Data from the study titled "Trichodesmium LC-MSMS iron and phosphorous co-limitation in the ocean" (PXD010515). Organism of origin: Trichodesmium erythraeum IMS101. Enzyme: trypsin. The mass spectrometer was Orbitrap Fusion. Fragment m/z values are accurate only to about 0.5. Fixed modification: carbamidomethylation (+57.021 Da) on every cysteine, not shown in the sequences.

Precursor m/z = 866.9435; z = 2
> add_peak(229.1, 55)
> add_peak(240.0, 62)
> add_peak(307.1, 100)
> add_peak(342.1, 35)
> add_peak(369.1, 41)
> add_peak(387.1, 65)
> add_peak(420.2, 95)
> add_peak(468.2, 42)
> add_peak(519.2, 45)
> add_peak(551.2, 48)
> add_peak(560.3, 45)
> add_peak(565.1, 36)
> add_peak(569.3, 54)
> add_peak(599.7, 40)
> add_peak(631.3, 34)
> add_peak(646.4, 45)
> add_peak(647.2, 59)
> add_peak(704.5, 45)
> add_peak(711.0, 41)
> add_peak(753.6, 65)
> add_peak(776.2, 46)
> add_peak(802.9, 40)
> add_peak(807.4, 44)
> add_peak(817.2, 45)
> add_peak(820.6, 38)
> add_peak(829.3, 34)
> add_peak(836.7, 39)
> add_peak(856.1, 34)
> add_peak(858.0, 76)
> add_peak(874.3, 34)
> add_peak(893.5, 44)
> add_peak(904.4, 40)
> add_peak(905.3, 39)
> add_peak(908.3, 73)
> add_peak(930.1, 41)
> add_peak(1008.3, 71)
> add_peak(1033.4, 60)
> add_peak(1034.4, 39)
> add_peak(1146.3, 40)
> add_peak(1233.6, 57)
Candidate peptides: {"ASVELSLEQEQVICK": 0.99}
Elemental formula: C73H125N19O27S
Monoisotopic mass: 1731.8713 Da
Explained intensity: 44%
Bonds covered: 9 of 14
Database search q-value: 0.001
Observed mass: 1731.872 Da
Termini: one end was not made by the enzyme
Residues whose order the peaks leave open: A1-E4, S6-L7, C14-K15
Assigned peaks: 307.1 [y2], 420.2 [y3], 858.0 [p-H2O^2+], 387.1 [b4], 240.0 [b3-H2O], 1033.4 [y8], 647.2 [y5], 1233.6 [y10], 569.3 [b6-H2O], 776.2 [y6], 519.2 [y4], 369.1 [b4-H2O], 904.4 [y7], 1034.4 [y8 M+1], 829.3 [b8]